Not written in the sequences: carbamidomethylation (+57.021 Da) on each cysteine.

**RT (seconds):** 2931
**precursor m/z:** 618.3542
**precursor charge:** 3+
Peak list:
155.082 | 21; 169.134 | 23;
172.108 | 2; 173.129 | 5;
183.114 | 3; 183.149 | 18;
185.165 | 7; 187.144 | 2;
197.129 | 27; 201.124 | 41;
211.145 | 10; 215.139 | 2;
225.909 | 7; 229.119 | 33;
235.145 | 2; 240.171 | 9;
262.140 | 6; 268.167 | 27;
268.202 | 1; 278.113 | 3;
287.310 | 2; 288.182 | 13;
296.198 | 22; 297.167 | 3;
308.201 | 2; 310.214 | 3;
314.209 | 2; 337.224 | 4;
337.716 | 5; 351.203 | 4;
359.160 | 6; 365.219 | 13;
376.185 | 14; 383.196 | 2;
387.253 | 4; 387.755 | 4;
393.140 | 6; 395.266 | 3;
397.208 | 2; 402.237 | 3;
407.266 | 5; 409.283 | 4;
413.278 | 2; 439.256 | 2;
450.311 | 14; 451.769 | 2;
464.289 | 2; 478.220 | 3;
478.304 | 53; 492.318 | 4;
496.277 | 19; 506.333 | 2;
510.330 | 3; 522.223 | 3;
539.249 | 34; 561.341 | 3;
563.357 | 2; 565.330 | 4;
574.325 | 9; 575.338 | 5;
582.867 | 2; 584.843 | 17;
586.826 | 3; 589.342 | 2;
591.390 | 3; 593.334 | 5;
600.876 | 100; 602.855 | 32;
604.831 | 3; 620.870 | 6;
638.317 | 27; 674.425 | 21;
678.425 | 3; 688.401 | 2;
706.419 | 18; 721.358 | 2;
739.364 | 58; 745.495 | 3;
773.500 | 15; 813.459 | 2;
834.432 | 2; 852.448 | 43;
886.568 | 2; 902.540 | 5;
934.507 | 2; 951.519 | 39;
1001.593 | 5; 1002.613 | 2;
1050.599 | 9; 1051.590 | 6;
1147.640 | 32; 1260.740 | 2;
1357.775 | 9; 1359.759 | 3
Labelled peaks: 739.364 (y(6)) | 478.304 (int. PGLPI) | 852.448 (y(7)) | 201.124 (a(2)) | 951.519 (y(8)) | 539.249 (y(4)) | 229.119 (b(2)) | 1147.640 (y(10)) | 268.167 (int. PGL) | 197.129 (int. PV) | 638.317 (y(5)) | 169.134 (int. PV-CO) | 296.198 (int. PVV) | 155.082 (int. PG) | 496.277 (b(5)) | 706.419 (b(7)) | 183.149 (int. LP-CO) | 376.185 (y(3)) | 365.219 (int. PGLP) | 211.145 (int. LP) | 574.325 (y(10)++) | 1357.775 (y(12)) | 1050.599 (y(9)) | 393.140 (int. YND) | 359.160 (y(3)-NH3) | 262.140 (y(2)) | 593.334 (b(6)) | 902.540 (b(9)) | 407.266 (int. PIPV) | 1001.593 (b(10)) | 409.283 (int. IPVV) | 310.214 (int. IPV) | 510.330 (int. PVVIT) | 522.223 (y(4)-NH3) | 278.113 (int. YN) | 678.425 (a(7)) | 314.209 (int. VIT) | 1260.740 (y(11)) | 721.358 (y(6)-H2O) | 187.144 (int. IT-CO) | 688.401 (b(7)-H2O) | 506.333 (int. PIPVV) | 413.278 (int. VVIT) | 834.432 (y(7)-H2O) | 934.507 (y(8)-NH3) | 383.196 (b(4)) | 215.139 (int. IT) | 397.208 (int. EPGL)
Putative peptide: VEPGLPIPVVITVYNDK
Assignment confidence: 99%
Modifications: none
Elemental formula: C87H141N19O25
Theoretical neutral mass: 1852.0346 Da
Precursor error: +3.3 ppm
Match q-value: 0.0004
Precursor neutral mass: 1852.041 Da
Residues the ladder does not order: V1-E2, P3-G4, D16-K17

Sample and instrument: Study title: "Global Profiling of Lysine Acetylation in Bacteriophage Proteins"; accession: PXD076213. Peptides were produced with trypsin as the protease. Measured on Q Exactive HF (HCD).